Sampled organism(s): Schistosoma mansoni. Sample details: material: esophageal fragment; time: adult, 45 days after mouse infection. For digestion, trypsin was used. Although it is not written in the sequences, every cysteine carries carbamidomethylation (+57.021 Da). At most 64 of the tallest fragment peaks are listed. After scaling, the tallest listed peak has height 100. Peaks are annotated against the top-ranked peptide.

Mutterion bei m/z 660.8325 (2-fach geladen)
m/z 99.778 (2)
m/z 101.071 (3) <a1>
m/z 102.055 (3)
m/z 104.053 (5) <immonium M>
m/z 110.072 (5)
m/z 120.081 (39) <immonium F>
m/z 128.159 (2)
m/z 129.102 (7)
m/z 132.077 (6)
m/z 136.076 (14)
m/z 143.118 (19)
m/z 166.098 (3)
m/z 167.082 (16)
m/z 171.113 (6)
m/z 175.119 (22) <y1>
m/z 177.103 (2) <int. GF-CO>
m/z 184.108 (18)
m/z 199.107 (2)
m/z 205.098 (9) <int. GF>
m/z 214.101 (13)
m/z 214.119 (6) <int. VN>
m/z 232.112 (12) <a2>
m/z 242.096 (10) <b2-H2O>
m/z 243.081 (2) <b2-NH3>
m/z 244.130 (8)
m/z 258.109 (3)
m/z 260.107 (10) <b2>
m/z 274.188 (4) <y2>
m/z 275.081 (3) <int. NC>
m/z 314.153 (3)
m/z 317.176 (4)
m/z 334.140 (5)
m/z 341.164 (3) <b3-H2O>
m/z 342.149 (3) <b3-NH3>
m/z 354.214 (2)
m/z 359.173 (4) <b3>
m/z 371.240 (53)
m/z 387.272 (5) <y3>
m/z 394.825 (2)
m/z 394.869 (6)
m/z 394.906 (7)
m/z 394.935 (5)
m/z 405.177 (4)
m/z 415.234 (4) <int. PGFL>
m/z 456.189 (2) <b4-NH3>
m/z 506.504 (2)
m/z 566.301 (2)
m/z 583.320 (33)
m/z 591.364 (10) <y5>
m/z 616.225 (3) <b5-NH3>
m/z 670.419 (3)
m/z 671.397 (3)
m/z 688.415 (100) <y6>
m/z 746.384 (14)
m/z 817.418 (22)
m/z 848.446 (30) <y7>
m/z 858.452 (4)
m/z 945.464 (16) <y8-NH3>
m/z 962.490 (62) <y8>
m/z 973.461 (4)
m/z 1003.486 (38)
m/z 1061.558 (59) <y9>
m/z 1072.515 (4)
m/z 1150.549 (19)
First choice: QMVNCPGFLVR, secure
Monoisotopic mass: 1319.6478 Da; Bond coverage: 8 of 10; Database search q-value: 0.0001; Species: Schistosoma mansoni; Measured neutral mass: 1319.650 Da